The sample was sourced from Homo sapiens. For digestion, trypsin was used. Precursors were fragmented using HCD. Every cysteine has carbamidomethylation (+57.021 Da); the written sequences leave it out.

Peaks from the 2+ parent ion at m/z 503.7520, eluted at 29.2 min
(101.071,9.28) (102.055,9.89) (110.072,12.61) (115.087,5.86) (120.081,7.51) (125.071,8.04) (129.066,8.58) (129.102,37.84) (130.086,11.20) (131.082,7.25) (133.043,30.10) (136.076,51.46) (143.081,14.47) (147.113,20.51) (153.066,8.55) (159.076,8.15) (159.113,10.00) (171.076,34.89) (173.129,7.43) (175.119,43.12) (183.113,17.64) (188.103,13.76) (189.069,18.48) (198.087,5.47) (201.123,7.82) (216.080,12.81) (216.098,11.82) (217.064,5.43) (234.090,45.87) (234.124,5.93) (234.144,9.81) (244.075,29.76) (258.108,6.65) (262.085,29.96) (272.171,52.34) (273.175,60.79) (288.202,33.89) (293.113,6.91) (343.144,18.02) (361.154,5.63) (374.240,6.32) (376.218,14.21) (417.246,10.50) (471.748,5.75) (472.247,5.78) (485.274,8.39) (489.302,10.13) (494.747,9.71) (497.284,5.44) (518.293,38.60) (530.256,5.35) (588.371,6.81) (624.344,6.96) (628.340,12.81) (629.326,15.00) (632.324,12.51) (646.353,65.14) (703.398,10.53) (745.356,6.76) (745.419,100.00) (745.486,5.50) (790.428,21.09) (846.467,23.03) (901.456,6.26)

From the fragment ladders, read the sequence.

The 2+ precursor at m/z 503.7520 corresponds to a neutral mass of 1005.489 Da.

y ladder, read from the C-terminal end, beginning with water plus a proton (19.018):
y1 175.119: +156.101 = R
y2 288.202: +113.083 = L/I
y3 417.246: +129.044 = E
y4 518.293: +101.047 = T
y5 646.353: +128.060 = Q
y6 745.419: +99.066 = V
y7 846.467: +101.048 = T
Last y -> MH+ (whole peptide): 160.03 = C(+57.02)

Beginning at a proton (1.007), read the b ions from the N-terminus:
b2 262.085: +261.078 = tentatively C(+57.02) + T, or M(+15.99) + N, order unknown
b3 361.154: +99.069 = V

The peptide assignment is CTVQTEIR, for which the calculated mass is 1005.491 Da. Caveat: nothing in these steps tells L from I.

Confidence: 0.99
Peak annotations: 101.071 [imm. Q], 102.055 [imm. E], 133.043 [a(1)], 173.129 [internal-TV-CO], 175.119 [y(1)], 183.113 [internal-TV-H2O], 201.123 [internal-TV], 234.090 [a(2)], 244.075 [b(2)-H2O], 262.085 [b(2)], 288.202 [y(2)], 343.144 [b(3)-H2O], 361.154 [b(3)], 417.246 [y(3)], 494.747 [prec-H2O^2], 518.293 [y(4)], 628.340 [y(5)-H2O], 629.326 [y(5)-NH3], 646.353 [y(5)], 745.419 [y(6)], 846.467 [y(7)]